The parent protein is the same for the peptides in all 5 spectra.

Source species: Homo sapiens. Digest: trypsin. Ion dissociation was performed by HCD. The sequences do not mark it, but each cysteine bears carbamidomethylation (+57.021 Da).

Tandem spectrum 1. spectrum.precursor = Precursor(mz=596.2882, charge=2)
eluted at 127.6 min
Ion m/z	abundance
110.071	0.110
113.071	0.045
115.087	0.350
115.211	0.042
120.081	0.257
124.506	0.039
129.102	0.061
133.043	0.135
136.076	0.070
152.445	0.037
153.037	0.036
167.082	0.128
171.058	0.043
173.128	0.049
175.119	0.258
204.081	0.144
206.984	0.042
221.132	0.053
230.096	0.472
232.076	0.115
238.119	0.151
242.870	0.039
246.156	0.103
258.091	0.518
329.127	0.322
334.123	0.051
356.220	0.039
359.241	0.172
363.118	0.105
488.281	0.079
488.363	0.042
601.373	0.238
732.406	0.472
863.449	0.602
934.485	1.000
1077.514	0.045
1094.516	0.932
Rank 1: PCAMMLELAR (prob. 99%)
Ion assignments:
- 133.043: immonium C(cam)
- 175.119: y1
- 204.081: internal-CA-CO
- 230.096: a2
- 232.076: internal-CA
- 246.156: y2
- 258.091: b2
- 329.127: b3
- 334.123: internal-AMM
- 356.220: internal-LEL
- 359.241: y3
- 363.118: internal-CAM
- 488.281: y4
- 601.373: y5
- 732.406: y6
- 863.449: y7
- 934.485: y8
- 1094.516: y9

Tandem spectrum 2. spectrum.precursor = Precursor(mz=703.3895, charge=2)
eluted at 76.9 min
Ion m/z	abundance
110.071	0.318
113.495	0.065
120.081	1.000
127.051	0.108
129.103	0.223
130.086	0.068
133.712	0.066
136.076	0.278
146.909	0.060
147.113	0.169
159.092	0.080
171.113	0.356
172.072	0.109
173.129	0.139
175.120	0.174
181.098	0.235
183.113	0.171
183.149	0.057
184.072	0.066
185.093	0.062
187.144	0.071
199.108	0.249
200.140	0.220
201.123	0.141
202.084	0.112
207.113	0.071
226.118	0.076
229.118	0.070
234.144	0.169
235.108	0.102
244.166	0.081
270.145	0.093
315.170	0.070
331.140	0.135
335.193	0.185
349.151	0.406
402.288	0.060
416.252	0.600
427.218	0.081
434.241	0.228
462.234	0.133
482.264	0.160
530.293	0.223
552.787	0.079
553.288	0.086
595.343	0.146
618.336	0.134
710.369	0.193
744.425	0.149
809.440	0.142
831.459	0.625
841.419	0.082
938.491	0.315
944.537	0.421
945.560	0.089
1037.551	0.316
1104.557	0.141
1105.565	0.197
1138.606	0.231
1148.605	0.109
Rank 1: FSNIISTLNPTAK (prob. 99%)
Ion assignments:
- 120.081: immonium F
- 129.103: y1-H2O
- 130.086: y1-NH3
- 147.113: y1
- 200.140: y2-H2O
- 201.123: y2-NH3
- 207.113: a2
- 235.108: b2
- 270.145: internal-PTA
- 331.140: b3-H2O
- 349.151: b3
- 416.252: y4
- 434.241: a4
- 462.234: b4
- 530.293: y5
- 744.425: y7
- 831.459: y8
- 944.537: y9

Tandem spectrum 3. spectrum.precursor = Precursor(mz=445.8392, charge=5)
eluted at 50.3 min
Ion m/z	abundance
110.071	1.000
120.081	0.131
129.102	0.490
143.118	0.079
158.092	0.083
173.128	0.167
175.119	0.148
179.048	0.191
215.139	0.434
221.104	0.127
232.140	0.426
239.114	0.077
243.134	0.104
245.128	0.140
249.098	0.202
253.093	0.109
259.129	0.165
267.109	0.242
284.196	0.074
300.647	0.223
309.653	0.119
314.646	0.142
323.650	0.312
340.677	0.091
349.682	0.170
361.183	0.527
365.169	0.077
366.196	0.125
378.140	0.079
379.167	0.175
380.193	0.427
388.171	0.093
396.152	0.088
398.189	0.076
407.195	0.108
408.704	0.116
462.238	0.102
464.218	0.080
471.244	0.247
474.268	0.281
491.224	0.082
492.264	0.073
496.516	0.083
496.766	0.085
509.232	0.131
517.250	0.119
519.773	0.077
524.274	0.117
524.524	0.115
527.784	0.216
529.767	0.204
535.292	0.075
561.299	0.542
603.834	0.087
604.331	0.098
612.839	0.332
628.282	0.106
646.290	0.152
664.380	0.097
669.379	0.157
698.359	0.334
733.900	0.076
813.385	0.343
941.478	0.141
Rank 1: IEHELHELGLLKDHSLEGR (prob. 99%)
Ion assignments:
- 110.071: immonium H
- 158.092: y1-NH3
- 175.119: y1
- 215.139: a2
- 232.140: y2
- 239.114: internal-EH-CO
- 243.134: b2
- 249.098: internal-EH-H2O
- 253.093: internal-DH
- 267.109: internal-EH
- 284.196: internal-LGL
- 340.677: y6-H2O++
- 349.682: y6++
- 361.183: y3
- 378.140: internal-EHE-H2O
- 380.193: b3
- 396.152: internal-EHE
- 398.189: y7-H2O++
- 407.195: y7++
- 462.238: y8-H2O++
- 471.244: y8++
- 474.268: y4
- 491.224: b4-H2O
- 509.232: b4
- 517.250: internal-HELH
- 527.784: y9++
- 529.767: b9++
- 535.292: y14+++
- 561.299: y5
- 603.834: y11-H2O++
- 604.331: y11-NH3++
- 612.839: y11++
- 669.379: y12++
- 698.359: y6
- 733.900: y13++
- 813.385: y7
- 941.478: y8

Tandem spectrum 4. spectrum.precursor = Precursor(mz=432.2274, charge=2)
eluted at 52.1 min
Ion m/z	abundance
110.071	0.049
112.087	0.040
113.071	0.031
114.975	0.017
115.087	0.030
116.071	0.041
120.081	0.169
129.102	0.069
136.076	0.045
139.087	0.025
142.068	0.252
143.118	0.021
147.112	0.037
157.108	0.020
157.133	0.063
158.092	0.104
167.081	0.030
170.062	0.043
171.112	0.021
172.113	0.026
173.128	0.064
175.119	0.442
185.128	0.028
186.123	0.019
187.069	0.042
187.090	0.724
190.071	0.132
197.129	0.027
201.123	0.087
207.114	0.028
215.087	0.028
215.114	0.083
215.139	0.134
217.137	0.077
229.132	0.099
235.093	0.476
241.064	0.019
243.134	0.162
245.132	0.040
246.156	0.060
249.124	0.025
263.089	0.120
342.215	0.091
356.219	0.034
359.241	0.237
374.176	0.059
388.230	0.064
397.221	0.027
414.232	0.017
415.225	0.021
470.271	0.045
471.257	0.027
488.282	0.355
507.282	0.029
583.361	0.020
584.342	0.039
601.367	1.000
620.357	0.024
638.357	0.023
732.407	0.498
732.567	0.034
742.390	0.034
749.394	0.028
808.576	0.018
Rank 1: MMLELAR (prob. 99%)
Ion assignments:
- 112.087: immonium R-NH3
- 157.108: y1-H2O
- 157.133: internal-LA-CO
- 158.092: y1-NH3
- 175.119: y1
- 185.128: internal-LA
- 215.139: internal-LE-CO
- 217.137: internal-ML-CO
- 229.132: y2-NH3
- 235.093: a2
- 243.134: internal-LE
- 245.132: internal-ML
- 246.156: y2
- 263.089: b2
- 342.215: y3-NH3
- 356.219: internal-LEL
- 359.241: y3
- 374.176: internal-MLE
- 470.271: y4-H2O
- 471.257: y4-NH3
- 488.282: y4
- 583.361: y5-H2O
- 584.342: y5-NH3
- 601.367: y5
- 732.407: y6

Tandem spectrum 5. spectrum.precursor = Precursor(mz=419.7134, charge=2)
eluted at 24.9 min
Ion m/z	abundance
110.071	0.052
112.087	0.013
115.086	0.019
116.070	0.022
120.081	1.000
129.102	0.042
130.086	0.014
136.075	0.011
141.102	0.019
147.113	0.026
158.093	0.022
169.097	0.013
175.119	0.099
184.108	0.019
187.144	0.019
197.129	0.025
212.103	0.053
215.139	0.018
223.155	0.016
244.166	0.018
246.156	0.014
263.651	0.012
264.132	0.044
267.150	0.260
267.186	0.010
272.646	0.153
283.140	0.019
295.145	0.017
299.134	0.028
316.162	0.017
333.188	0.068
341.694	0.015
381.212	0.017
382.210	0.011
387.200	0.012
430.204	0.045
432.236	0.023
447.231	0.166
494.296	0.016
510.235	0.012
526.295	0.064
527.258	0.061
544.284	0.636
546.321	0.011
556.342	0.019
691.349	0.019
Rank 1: FFPNSAR (prob. 99%)
Ion assignments:
- 112.087: immonium R-NH3
- 120.081: immonium F
- 158.093: y1-NH3
- 175.119: y1
- 184.108: internal-PN-CO
- 212.103: internal-PN
- 246.156: y2
- 264.132: y5-NH3++
- 267.150: a2
- 272.646: y5++
- 295.145: b2
- 299.134: internal-PNS
- 316.162: y3-NH3
- 333.188: y3
- 430.204: y4-NH3
- 447.231: y4
- 527.258: y5-NH3
- 544.284: y5
- 691.349: y6

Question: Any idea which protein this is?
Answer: Glutaminyl-peptide cyclotransferase (QPCT, Q16769).

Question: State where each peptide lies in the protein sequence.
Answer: FSNIISTLNPTAK (120-132), PCAMMLELAR (163-172), MMLELAR (166-172), FFPNSAR (260-266), IEHELHELGLLKDHSLEGR (274-292).

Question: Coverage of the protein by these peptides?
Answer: Covered residues: 49/361 (14%).